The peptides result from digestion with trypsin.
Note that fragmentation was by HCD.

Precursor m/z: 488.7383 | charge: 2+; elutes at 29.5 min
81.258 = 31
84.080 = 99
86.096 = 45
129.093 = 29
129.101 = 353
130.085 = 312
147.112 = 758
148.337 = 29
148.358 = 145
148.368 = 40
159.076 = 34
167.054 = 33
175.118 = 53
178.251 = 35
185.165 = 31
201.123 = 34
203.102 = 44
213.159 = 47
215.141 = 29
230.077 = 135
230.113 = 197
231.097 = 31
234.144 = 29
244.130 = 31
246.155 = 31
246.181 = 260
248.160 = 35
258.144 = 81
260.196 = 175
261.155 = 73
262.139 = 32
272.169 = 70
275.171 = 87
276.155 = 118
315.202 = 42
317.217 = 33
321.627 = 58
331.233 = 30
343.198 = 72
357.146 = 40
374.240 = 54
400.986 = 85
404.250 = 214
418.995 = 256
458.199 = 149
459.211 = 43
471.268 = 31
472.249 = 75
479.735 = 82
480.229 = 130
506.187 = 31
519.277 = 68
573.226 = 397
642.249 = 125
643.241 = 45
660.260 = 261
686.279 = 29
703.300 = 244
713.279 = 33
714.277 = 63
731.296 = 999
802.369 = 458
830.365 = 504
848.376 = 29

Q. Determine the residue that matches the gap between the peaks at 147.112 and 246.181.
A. Gap of 99.069 observed, consistent with residue mass 99.068 for valine (V).

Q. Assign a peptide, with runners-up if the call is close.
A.
1) RGEDDSAVK | 99%

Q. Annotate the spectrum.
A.
84.080	imm K-NH3
129.101	y_1-H2O
130.085	y_1-NH3
147.112	y_1
159.076	int SA
246.181	y_2
258.144	int SAV
317.217	y_3
321.627	b_6-H2O^2
357.146	b_7-H2O^2
404.250	y_4
458.199	b_4
479.735	precursor-H2O^2
480.229	precursor-NH3^2
519.277	y_5
573.226	b_5
642.249	b_6-H2O
660.260	b_6
703.300	a_7
713.279	b_7-H2O
731.296	b_7
802.369	a_8
830.365	b_8

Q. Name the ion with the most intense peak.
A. At m/z 731.296 the ion is b_7, which denotes the first 7 residues (RGEDDSA), charge 1+.

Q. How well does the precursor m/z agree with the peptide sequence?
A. m/z calculated: 488.7383. Resulting error: -0.1 ppm.